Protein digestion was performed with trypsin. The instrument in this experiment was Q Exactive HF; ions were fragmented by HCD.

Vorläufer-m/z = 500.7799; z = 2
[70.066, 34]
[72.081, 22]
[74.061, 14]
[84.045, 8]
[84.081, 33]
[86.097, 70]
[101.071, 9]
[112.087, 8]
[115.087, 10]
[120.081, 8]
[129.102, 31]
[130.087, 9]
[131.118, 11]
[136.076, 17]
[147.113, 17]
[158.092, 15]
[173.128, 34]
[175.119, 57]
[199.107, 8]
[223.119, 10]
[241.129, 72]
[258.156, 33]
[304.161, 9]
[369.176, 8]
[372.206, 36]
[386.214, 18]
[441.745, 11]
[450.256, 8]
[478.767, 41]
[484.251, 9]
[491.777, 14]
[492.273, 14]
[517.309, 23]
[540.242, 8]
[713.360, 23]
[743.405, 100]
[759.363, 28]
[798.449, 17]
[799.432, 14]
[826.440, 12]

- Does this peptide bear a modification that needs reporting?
  No, there is none to report.

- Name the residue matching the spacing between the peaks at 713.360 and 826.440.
  The difference is 113.080, which corresponds to leucine or isoleucine (L/I), residue mass 113.084.

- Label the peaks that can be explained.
  y1+ +R 175.119, y5+ 517.309, y7+ +PE 743.405, y7++ 372.206, y8++ +R 450.256, b2+ +TR 258.156, b4+ +PE 484.251, b7+ +ATG 713.360, b8+ +L 826.440, y1-NH3+ 158.092, y8-NH3++ 441.745, b2-NH3+ 241.129, a1+ 74.061, a8+ 798.449, parent-H2O++ 491.777, Imm-P 70.066, Imm-E-H2O 84.045, Imm-L/I 86.097, Imm-R-NH3 112.087

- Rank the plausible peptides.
  - TRPEATGLR, probability 99%

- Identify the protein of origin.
  Glyoxalase family protein (PBR_0445, D8DUG5), residues 69 to 77.

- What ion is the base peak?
  The signal at m/z 743.405 is annotated y7+: the last 7 residues (PEATGLR), charge 1+.

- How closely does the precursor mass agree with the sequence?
  Expected m/z 500.7803; deviation -0.9 ppm.